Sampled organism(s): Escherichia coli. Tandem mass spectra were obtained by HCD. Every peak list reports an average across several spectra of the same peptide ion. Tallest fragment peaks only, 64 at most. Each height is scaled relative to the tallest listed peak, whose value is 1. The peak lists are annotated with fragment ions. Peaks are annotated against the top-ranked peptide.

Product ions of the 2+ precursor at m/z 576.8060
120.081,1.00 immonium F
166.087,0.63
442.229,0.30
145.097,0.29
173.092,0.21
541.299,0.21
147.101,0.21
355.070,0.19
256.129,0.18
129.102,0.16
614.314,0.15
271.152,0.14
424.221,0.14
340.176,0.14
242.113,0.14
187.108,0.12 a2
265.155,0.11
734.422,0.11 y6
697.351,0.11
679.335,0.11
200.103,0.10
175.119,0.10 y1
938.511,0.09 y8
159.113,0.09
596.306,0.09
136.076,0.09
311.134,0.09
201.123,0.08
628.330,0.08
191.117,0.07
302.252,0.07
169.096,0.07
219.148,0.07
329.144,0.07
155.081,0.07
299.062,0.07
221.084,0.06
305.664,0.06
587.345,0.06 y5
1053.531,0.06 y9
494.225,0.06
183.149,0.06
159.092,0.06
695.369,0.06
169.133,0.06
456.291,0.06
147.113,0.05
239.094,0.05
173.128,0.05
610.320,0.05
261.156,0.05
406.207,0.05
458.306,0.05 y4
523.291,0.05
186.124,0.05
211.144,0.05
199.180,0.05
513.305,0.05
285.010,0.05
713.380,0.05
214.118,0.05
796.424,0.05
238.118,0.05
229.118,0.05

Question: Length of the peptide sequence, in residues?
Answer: 10 residues in total.

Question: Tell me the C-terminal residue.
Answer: Arginine, R.

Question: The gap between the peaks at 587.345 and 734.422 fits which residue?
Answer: gap=147.077; residue=phenylalanine (F); residue mass=147.068

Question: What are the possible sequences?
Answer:
* VDGFFEIGLR, probability 99%

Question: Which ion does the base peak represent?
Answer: Identity of m/z 120.081: immonium F - the immonium ion of phenylalanine.